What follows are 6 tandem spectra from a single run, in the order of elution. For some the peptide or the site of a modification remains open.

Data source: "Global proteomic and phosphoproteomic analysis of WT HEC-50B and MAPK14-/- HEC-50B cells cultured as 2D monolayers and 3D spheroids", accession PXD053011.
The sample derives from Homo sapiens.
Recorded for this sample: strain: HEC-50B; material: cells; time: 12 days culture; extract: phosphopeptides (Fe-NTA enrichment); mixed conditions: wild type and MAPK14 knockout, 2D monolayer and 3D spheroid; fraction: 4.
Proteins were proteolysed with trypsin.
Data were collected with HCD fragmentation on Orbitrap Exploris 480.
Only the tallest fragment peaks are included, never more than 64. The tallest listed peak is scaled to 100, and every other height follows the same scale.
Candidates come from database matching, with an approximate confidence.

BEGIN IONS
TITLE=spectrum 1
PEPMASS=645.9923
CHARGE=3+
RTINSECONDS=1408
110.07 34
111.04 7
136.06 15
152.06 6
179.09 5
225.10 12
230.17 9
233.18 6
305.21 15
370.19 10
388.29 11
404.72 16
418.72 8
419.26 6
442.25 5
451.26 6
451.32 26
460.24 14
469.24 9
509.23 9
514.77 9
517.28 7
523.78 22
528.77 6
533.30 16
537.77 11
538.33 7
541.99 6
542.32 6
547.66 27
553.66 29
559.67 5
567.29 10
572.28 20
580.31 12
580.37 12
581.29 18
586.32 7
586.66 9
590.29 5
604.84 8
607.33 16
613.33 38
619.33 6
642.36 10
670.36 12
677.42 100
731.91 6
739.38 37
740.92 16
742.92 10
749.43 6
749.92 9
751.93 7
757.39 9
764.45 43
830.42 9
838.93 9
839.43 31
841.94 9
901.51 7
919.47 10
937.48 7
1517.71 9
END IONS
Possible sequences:
1. [TMTpro]-NGGHS[Phospho]PTHSPEK[TMTpro]	probable
Molecular formula: C67[13C]14H129N20[15N]4O28P | Explained intensity: 49% | Bonds covered: 7 of 11 | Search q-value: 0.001 | Source protein: CD2-associated protein (CD2AP, Q9Y5K6) | Neutral mass: 1934.955 Da | Peptide ends: one end was not made by the enzyme | Order taken from the database: S5-T7, P10-E11
Assignments:
m/z 110.07: imm. H
m/z 225.10: int(HS)
m/z 305.21: whole tag
m/z 370.19: b5-H3PO4++
m/z 418.72: b6-H3PO4++
m/z 419.26: b1
m/z 451.26: y5++
m/z 451.32: y1
m/z 469.24: b7-H3PO4++
m/z 509.23: b7-H2O++
m/z 533.30: b3
m/z 537.77: b8-H3PO4++
m/z 581.29: b9-H3PO4++
m/z 613.33: parent-H3PO4+++
m/z 642.36: a4
m/z 670.36: b4
m/z 677.42: y3
m/z 739.38: b5-H3PO4
m/z 764.45: y4
m/z 901.51: y5
m/z 937.48: b7-H3PO4
m/z 1517.71: y11

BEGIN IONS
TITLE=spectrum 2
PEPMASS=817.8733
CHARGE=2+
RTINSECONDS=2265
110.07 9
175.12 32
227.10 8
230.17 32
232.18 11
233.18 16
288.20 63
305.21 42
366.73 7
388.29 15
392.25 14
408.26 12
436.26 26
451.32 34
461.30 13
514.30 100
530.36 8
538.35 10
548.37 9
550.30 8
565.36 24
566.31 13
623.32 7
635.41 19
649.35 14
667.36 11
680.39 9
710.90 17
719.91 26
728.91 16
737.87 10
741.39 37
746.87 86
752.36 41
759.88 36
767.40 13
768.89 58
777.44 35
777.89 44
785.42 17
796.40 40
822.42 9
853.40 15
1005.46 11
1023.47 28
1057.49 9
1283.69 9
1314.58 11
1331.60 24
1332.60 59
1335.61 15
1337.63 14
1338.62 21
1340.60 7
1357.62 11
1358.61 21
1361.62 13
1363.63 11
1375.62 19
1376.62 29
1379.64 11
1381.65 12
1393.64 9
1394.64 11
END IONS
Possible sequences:
1. [TMTpro]-MNSDTTS[Phospho]PELR	probable
2. [TMTpro]-MNSDTT[Phospho]SPELR	unlikely
The site of the modification is ambiguous.
Molecular formula: C57[13C]7H109N16[15N]2O27PS | Explained intensity: 31% | Bonds covered: 7 of 10 | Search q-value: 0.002 | Source protein: Paired amphipathic helix protein Sin3a (SIN3A, Q96ST3) | Neutral mass: 1633.732 Da | Peptide ends: one end was not made by the enzyme | Order taken from the database: S3-D4, T6-S7, P8-E9
Assignments, assuming the first:
m/z 175.12: y1
m/z 288.20: y2
m/z 305.21: whole tag
m/z 408.26: a1
m/z 436.26: b1
m/z 514.30: y4
m/z 550.30: b2
m/z 752.36: b4
m/z 768.89: parent-H3PO4++
m/z 785.42: y7-H3PO4
m/z 853.40: b5
m/z 1023.47: b7-H3PO4

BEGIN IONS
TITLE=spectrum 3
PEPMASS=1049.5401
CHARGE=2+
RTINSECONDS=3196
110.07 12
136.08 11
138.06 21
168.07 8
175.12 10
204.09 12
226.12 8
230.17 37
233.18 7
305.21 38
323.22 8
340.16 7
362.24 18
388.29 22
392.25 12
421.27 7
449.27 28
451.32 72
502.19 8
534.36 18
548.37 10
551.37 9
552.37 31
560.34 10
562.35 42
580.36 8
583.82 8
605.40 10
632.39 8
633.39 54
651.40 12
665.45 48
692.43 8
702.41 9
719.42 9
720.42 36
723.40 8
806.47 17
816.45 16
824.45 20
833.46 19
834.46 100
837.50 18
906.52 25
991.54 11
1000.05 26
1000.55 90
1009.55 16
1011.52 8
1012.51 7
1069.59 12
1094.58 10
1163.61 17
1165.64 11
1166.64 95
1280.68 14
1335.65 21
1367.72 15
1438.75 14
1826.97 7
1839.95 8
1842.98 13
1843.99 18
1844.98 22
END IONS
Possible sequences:
1. [TMTpro]-GSLASNPYS[Phospho]GDLTK[TMTpro]	confident
Molecular formula: C76[13C]14H147N18[15N]4O32P | Explained intensity: 67% | Bonds covered: 11 of 13 | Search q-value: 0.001 | Source protein: Ubiquitin-associated protein 2-like (UBAP2L, Q14157) | Neutral mass: 2097.066 Da | Peptide ends: one end was not made by the enzyme | Order taken from the database: P7-Y8, G10-D11
Assignments:
m/z 136.08: imm. Y
m/z 305.21: whole tag
m/z 362.24: b1
m/z 421.27: a2
m/z 449.27: b2
m/z 451.32: y1
m/z 534.36: a3
m/z 552.37: y2
m/z 562.35: b3
m/z 583.82: y8-H3PO4++
m/z 605.40: a4
m/z 633.39: b4
m/z 665.45: y3
m/z 692.43: a5
m/z 702.41: b5-H2O
m/z 720.42: b5
m/z 806.47: a6
m/z 816.45: b6-H2O
m/z 834.46: b6
m/z 837.50: y5
m/z 906.52: y6-H3PO4
m/z 1000.55: parent-H3PO4++
m/z 1069.59: y7-H3PO4
m/z 1094.58: b8
m/z 1163.61: b9-H3PO4
m/z 1166.64: y8-H3PO4
m/z 1280.68: y9-H3PO4
m/z 1335.65: b11-H3PO4
m/z 1367.72: y10-H3PO4
m/z 1438.75: y11-H3PO4

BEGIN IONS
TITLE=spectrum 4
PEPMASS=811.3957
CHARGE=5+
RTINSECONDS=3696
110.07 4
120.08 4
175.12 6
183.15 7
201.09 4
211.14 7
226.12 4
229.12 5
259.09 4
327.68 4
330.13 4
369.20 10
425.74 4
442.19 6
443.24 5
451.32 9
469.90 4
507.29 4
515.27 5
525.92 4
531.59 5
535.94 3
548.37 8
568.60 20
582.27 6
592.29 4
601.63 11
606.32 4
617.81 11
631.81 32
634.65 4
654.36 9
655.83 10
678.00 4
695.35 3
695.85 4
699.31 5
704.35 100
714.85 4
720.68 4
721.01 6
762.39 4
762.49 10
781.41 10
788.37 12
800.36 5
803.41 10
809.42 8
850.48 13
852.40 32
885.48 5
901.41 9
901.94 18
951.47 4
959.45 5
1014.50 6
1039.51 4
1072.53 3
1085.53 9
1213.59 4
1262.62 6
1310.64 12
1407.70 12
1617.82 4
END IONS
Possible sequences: unassigned
Neutral mass: 4051.942 Da

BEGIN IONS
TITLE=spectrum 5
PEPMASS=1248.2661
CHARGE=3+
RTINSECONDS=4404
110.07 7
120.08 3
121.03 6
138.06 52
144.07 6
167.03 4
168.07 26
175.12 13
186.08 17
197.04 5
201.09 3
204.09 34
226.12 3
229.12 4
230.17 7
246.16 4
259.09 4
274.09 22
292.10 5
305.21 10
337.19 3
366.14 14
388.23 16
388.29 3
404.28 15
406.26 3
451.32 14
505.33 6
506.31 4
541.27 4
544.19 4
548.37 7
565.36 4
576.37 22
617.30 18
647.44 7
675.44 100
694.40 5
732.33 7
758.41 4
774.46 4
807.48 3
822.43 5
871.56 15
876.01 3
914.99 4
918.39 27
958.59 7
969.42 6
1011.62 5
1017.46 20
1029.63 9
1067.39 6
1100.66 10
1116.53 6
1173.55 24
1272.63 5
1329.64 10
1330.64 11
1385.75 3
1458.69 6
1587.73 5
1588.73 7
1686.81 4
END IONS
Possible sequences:
1. [TMTpro]-VTAVPVSAADS[Phospho]TEELAEVEEGVGVVGEDNDAAAR selected as M+2	likely
2. [TMTpro]-VTAVPVSAADST[Phospho]EELAEVEEGVGVVGEDNDAAAR selected as M+2	unlikely
The site of the modification is ambiguous.
Source protein: M-phase phosphoprotein 8 (MPHOSPH8, Q99549) | Neutral mass: 3741.776 Da (M+2 peak)
Assignments, assuming the first:
m/z 175.12: y1
m/z 201.09: int(AE)
m/z 229.12: int(EV)
m/z 246.16: y2
m/z 259.09: int(EE)
m/z 305.21: whole tag
m/z 388.23: y4
m/z 404.28: b1
m/z 505.33: b2
m/z 541.27: int(PVSAAD)
m/z 548.37: a3
m/z 576.37: b3
m/z 617.30: y6
m/z 647.44: a4
m/z 675.44: b4
m/z 732.33: y7
m/z 871.56: b6
m/z 918.39: y9
m/z 958.59: b7
m/z 1011.62: b8-H2O
m/z 1017.46: y10
m/z 1029.63: b8
m/z 1100.66: b9
m/z 1116.53: y11
m/z 1173.55: y12
m/z 1272.63: y13
m/z 1329.64: y14
m/z 1330.64: y14 isotope
m/z 1385.75: b12-H3PO4
m/z 1458.69: y15
m/z 1587.73: y16
m/z 1588.73: y16 isotope
m/z 1686.81: y17

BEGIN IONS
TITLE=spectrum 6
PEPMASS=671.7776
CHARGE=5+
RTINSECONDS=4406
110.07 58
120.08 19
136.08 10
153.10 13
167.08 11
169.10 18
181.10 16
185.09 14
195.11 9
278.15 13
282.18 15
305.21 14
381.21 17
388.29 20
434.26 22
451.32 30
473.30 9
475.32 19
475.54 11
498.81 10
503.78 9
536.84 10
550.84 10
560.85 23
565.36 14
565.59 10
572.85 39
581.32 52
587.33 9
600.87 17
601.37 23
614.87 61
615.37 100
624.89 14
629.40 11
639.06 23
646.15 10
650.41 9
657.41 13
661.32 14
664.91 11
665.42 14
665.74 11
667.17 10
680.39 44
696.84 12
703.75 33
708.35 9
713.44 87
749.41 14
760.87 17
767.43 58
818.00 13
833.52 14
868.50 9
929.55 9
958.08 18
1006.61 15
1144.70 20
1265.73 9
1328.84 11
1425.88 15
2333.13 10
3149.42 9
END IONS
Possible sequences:
1. [TMTpro]-EFVSPSLT[Phospho]PPPAIAHPALPTIPERK[TMTpro] selected as M+1	possible
2. [TMTpro]-EFVSPS[Phospho]LTPPPAIAHPALPTIPERK[TMTpro] selected as M+1	possible
The site of the modification is ambiguous.
Source protein: Unconventional prefoldin RPB5 interactor 1 (URI1, O94763) | Neutral mass: 3353.852 Da (M+1 peak)
Assignments, assuming the first:
m/z 110.07: imm. H
m/z 120.08: imm. F
m/z 167.08: int(SP-H2O)
m/z 169.10: int(PA)
m/z 185.09: int(SP)
m/z 195.11: int(PP)
m/z 282.18: int(PAI)
m/z 305.21: whole tag
m/z 434.26: b1
m/z 451.32: y1
m/z 572.85: y7++
m/z 581.32: b2
m/z 587.33: int(PPAIAH)
m/z 629.40: y8++
m/z 639.06: y15+++
m/z 664.91: y9++
m/z 665.42: y9++ isotope
m/z 680.39: b3
m/z 703.75: y17+++
m/z 713.44: y10++
m/z 749.41: b4-H2O
m/z 767.43: b4
m/z 833.52: y4
m/z 958.08: y15++
m/z 1006.61: y16++
m/z 1144.70: y7
m/z 1425.88: y10